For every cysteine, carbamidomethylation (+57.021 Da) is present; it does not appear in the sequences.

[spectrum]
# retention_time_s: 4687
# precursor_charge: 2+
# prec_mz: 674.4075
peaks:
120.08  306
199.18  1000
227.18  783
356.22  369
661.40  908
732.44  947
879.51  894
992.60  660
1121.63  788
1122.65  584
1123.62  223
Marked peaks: 661.40 = y5, 732.44 = y6, 879.51 = y7, 992.60 = y8, 1121.63 = y9, 227.18 = b2, 356.22 = b3, 199.18 = a2, 120.08 = Imm-F
Candidate sequences:
#1 LLELFAPLYLR | 99%
Formula: C67H106N14O15
Monoisotopic mass: 1346.7962 Da
Error: +3.1 ppm
Intensity explained: 89%
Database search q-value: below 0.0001
Protein: Transcriptional regulator, ArsR family (BruAb1_1446, Q57C58)
Neutral mass: 1346.800 Da

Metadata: The material is from Brucella abortus. Sample conditions: strain: 104-M; material: cells. Protease used: trypsin. The instrument used was Q Exactive.